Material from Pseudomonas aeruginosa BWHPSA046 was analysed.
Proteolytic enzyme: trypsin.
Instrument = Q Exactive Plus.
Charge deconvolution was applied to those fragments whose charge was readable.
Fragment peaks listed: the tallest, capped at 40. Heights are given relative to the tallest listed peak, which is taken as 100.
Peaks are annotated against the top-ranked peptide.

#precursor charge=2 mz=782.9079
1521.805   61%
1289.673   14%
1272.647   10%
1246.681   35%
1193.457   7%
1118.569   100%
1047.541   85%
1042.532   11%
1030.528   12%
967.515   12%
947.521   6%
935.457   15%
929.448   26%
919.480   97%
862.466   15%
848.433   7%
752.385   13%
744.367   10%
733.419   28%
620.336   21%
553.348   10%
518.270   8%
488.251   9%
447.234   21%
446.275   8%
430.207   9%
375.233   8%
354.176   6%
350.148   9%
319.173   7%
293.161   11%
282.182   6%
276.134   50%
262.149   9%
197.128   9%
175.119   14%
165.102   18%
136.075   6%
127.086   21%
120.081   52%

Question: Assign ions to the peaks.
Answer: 175.12 (y(1) +R) | 262.15 (y(2) +S) | 375.23 (y(3) +L) | 446.28 (y(4) +A) | 620.34 (y(6) +SS) | 733.42 (y(7) +L) | 862.47 (y(8) +E) | 919.48 (y(9) +G) | 1047.54 (y(10) +Q) | 1118.57 (y(11) +A) | 1289.67 (y(12) +K(carb)) | 276.13 (b(2) +FQ) | 447.23 (b(3) +K(carb)) | 518.27 (b(4) +A) | 1030.53 (y(10)-17) | 1272.65 (y(12)-17) | 430.21 (b(3)-17) | 120.08 (imm. F)

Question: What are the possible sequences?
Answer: FQK(carb)AQGELSSALSR (confidence 90%)

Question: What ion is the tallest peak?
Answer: The signal at m/z 1118.569 corresponds to y(11), namely the last 11 residues (AQGELSSALSR), charge 1+.

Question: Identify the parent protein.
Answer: Uncharacterized protein (ALP65_01379, A0A0A8RCE5), residues 101 to 114; the same sequence is also encoded elsewhere (other genes: 3).